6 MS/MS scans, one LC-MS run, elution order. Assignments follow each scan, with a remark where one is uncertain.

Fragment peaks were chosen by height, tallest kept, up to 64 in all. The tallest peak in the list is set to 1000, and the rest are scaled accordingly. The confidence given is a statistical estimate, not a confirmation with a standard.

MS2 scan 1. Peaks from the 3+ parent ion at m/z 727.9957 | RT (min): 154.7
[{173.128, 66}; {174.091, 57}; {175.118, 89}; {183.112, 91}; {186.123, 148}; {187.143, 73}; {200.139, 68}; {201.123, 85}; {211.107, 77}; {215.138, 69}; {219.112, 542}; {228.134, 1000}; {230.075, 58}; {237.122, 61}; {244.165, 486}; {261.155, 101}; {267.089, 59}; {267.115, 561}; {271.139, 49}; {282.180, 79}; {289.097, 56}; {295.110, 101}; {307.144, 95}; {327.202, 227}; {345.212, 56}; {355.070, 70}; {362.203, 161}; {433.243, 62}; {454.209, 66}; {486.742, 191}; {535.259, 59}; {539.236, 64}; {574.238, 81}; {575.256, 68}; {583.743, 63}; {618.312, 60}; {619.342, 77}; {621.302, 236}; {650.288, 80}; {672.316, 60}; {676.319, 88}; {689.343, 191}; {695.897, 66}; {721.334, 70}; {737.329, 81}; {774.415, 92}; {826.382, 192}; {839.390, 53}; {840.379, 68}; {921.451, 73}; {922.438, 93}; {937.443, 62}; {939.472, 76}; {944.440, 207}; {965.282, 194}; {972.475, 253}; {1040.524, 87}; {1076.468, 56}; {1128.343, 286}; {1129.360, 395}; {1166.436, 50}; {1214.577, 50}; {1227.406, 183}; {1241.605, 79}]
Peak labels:
267.115 → a2
244.165 → y2
972.475 → y9
327.202 → y3-H2O
486.742 → y9^2
689.343 → y7
295.110 → b2
618.312 → y6
672.316 → y7-NH3
345.212 → y3
Proposed peptide: YMTLTHSC[Carbamidomethyl]NTPWADSATPK at M+1 - 70%; or YMTLTHSC[Carbamidomethyl]N[Deamidated]TPWADSATPK - 15%

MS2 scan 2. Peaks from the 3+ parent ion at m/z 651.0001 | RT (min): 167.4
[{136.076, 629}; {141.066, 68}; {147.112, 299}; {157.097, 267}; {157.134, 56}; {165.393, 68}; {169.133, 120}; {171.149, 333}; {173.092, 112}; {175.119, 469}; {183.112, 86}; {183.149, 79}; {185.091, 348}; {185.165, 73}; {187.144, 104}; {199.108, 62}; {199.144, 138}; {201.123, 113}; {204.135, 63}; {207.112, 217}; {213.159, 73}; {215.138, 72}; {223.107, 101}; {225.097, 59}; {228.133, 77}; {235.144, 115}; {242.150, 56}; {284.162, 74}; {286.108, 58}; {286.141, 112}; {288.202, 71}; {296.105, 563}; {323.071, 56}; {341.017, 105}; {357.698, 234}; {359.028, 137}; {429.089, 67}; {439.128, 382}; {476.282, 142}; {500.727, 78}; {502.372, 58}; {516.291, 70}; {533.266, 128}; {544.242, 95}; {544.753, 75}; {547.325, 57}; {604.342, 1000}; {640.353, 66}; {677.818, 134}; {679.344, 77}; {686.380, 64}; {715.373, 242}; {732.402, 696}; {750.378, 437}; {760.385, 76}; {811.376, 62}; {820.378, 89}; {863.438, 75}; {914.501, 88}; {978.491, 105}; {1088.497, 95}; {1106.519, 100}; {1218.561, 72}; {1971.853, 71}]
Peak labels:
604.342 → y6
732.402 → y7
136.076 → imm Y
175.119 → y1
185.091 → b2
157.097 → a2
715.373 → y7-NH3
357.698 → y7-H2O^2
476.282 → y4
187.144 → TL-CO internal
544.242 → b10-H2O^2
284.162 → b3
1218.561 → b11
215.138 → TL internal
288.202 → y2
225.097 → SH internal
547.325 → y5
242.150 → LQ internal
Proposed peptide: SPVYSHFGETLQGASTIR at M+1 - 90%

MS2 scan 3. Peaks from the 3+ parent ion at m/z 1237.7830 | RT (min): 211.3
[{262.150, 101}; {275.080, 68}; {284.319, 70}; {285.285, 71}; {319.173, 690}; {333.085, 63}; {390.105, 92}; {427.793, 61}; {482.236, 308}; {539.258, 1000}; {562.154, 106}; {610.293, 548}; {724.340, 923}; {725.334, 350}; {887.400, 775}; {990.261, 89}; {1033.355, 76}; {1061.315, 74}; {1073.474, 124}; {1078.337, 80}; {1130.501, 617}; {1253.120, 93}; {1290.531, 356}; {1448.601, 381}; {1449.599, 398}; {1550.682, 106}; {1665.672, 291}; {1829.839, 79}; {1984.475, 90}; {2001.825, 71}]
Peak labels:
539.258 → y5
724.340 → y7
887.400 → y8
319.173 → y3
1130.501 → y10
610.293 → y6
1449.599 → y13+i
1448.601 → y13
1290.531 → y11
482.236 → y4
1073.474 → y9
562.154 → b5
262.150 → y2
390.105 → b3
1078.337 → b10
1061.315 → b10-NH3
275.080 → NC[Carbamidomethyl] internal
333.085 → DC[Carbamidomethyl]G internal
Proposed peptide: NDC[Carbamidomethyl]GDNSDEANC[Carbamidomethyl]GTNC[Carbamidomethyl]NFDTGTC[Carbamidomethyl]GWYNAGYGSR at M+2 - 65%; or NDC[Carbamidomethyl]GDNSDEANC[Carbamidomethyl]GTNC[Carbamidomethyl]N[Deamidated]FDTGTC[Carbamidomethyl]GWYNAGYGSR at M+1 - 10%; or NDC[Carbamidomethyl]GDNSDEANC[Carbamidomethyl]GTN[Deamidated]C[Carbamidomethyl]NFDTGTC[Carbamidomethyl]GWYNAGYGSR at M+1 - 5%; or NDC[Carbamidomethyl]GDNSDEAN[Deamidated]C[Carbamidomethyl]GTNC[Carbamidomethyl]NFDTGTC[Carbamidomethyl]GWYNAGYGSR at M+1 - 5%

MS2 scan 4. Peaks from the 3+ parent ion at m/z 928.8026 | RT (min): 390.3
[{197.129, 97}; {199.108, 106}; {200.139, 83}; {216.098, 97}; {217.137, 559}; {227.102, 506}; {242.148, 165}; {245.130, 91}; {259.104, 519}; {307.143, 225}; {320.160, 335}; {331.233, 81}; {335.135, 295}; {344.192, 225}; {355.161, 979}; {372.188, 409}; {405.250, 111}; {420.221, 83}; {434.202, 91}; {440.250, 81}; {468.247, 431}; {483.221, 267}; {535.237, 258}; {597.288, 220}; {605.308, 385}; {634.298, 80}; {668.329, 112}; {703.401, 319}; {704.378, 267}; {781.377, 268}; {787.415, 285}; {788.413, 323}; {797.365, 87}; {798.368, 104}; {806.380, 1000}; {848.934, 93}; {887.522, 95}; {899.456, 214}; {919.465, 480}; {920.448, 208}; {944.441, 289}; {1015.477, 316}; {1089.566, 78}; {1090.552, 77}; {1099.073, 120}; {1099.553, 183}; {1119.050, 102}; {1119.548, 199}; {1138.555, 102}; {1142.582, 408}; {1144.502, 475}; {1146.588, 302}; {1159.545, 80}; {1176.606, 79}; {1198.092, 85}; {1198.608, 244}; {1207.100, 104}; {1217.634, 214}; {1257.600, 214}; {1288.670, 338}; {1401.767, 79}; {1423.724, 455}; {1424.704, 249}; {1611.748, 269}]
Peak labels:
355.161 → b4-NH3
259.104 → b3
919.465 → y9
372.188 → b4
1142.582 → y23^2
605.308 → y5
1288.670 → y14
1146.588 → y12
483.221 → b5-NH3
704.378 → y6
344.192 → a4
307.143 → y2
899.456 → y27^3
1217.634 → y13
1099.073 → y22^2
216.098 → GSA internal
1198.092 → y24-NH3^2
420.221 → y3
1401.767 → y15
1089.566 → y11
1090.552 → y22-NH3^2
Proposed peptide: SGNLQSGQTVLC[Carbamidomethyl]HIAAGGIGSAVGQLC[Carbamidomethyl]K at M+1 - 90%; or SGNLQ[Deamidated]SGQTVLC[Carbamidomethyl]HIAAGGIGSAVGQLC[Carbamidomethyl]K - 5%

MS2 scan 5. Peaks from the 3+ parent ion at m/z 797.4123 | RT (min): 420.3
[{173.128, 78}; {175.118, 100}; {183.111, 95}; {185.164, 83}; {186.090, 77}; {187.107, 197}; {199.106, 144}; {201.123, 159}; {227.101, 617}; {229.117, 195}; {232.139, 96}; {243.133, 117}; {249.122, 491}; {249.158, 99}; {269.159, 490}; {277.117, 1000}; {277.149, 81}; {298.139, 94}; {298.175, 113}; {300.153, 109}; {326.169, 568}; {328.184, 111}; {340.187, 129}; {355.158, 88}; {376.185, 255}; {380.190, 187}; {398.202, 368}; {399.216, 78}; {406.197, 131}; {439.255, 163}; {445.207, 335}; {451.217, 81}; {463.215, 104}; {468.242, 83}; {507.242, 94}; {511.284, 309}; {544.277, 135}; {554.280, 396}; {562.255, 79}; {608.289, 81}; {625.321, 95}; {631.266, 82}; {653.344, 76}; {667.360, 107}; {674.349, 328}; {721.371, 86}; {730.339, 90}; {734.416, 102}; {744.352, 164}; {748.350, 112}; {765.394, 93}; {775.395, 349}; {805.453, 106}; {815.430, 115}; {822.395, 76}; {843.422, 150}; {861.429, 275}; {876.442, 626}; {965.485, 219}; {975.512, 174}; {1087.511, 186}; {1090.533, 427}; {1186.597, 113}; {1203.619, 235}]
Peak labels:
277.117 → b2
876.442 → y7
227.101 → PE internal
326.169 → PEV internal
249.122 → a2
269.159 → y2
1090.533 → y9
554.280 → PEVID internal
398.202 → y3
775.395 → y6
445.207 → b4-H2O
674.349 → y5
511.284 → y4
861.429 → b8
376.185 → b3
1203.619 → y10
187.107 → VS internal
229.117 → EV internal
380.190 → y3-H2O
1087.511 → b10
975.512 → y8
439.255 → LPEV internal
201.123 → VT internal
843.422 → b8-H2O
199.106 → PE-CO internal
544.277 → b5-H2O
406.197 → YIE internal
340.187 → ELP internal
243.133 → EL internal
1186.597 → b11
748.350 → b7
328.184 → VID internal
300.153 → GEL internal
463.215 → b4
183.111 → VT-H2O internal
507.242 → TYIE internal
730.339 → b7-H2O
173.128 → VT-CO internal
653.344 → PEVIDV internal
Proposed peptide: FEVSVGELPEVIDVTTYIELH at M+1 - 99%

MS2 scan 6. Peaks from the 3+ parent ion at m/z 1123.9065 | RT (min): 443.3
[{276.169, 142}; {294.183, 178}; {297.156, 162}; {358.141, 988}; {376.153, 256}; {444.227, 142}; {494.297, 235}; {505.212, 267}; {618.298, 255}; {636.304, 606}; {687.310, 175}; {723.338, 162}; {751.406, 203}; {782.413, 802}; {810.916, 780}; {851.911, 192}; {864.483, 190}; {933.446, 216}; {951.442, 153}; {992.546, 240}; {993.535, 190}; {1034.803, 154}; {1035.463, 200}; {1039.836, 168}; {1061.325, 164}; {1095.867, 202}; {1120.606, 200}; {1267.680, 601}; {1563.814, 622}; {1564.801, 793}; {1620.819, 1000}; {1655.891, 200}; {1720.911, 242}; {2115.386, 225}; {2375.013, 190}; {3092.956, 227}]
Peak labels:
1620.819 → y14
358.141 → b3-H2O
782.413 → y13^2
810.916 → y14^2
1563.814 → y13
636.304 → b5
1267.680 → y10
505.212 → b4-H2O
376.153 → b3
618.298 → b5-H2O
992.546 → y8
494.297 → y4
933.446 → b8-H2O
751.406 → y6
1120.606 → y9
864.483 → y7
294.183 → y2
297.156 → PAQ internal
723.338 → b6
951.442 → b8
444.227 → PAQF internal
276.169 → y2-H2O
Proposed peptide: EVM[Oxidation]FLSEVEEILDVVGPAQFQQIQESLFK at M+1 - 90%

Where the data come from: The sample analysed here came from Trichoplax sp. H2. Experimental condition: material: whole animals. Proteins were digested with trypsin. The measurements used Q Exactive as the mass spectrometer and HCD for fragmentation.